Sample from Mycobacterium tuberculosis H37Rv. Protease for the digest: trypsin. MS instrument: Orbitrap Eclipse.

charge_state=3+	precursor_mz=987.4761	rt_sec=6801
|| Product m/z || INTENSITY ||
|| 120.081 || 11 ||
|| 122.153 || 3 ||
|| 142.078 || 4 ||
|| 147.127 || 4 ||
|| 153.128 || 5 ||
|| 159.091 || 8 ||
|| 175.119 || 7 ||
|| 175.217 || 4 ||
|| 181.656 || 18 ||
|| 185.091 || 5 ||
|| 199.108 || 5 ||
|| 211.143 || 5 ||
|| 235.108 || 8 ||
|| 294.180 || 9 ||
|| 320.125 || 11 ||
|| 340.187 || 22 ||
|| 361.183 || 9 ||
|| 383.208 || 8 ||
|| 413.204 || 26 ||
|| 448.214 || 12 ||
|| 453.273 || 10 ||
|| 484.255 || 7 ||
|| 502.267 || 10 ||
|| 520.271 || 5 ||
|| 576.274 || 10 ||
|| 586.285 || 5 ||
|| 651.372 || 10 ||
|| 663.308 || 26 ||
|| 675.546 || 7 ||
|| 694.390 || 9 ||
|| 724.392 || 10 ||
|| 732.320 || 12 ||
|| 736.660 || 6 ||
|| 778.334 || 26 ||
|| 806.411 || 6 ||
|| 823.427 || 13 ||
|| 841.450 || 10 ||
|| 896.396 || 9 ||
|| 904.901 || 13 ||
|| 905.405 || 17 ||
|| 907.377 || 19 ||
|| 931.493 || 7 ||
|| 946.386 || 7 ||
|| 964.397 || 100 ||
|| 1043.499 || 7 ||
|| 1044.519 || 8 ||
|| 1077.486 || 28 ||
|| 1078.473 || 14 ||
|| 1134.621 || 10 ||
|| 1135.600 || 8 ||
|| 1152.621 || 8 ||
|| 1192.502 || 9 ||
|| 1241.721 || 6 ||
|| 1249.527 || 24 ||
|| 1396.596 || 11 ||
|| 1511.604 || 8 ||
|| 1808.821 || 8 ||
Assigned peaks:
y(1) +R	175.119
y(3) +GE	361.183
y(4) +S	448.214
y(6) +GA	576.274
y(7) +S	663.308
y(8) +D	778.334
y(9) +E	907.377
y(10) +G	964.397
y(11) +L	1077.486
y(12) +D	1192.502
y(13) +G	1249.527
y(14) +F	1396.596
y(18)++	904.901
b(4)	502.267
b(7) +PIE	841.450
b(10) +PTL	1152.621
y(10)-H2O	946.386
y(18)-NH3++	896.396
b(3)-H2O	383.208
b(4)-H2O	484.255
b(6)-H2O	694.390
b(7)-H2O	823.427
b(10)-H2O	1134.621
int. PS	185.091
int. TP	199.108
int. PI	211.143
int. DFG	320.125
int. PIE	340.187
int. PSID	413.204
int. PIEPTL	651.372
F immonium	120.081
W immonium	159.091
y(18)++ M+1	905.405
Peptide matches:
1) ITWTPIEPTLPSIDFGDLGEDSGASGER (confidence 99%)
Formula: C130H198N32O47 | Calculated mass: 2959.4087 Da | Share of listed intensity explained: 73% | Backbone bonds with an ion: 15 of 27 | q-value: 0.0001 | Precursor neutral mass: 2959.406 Da | Order not fixed by the main ion series: I1-T4, P5-E7, P8-L10, P11-D14, G23-A24, G26-E27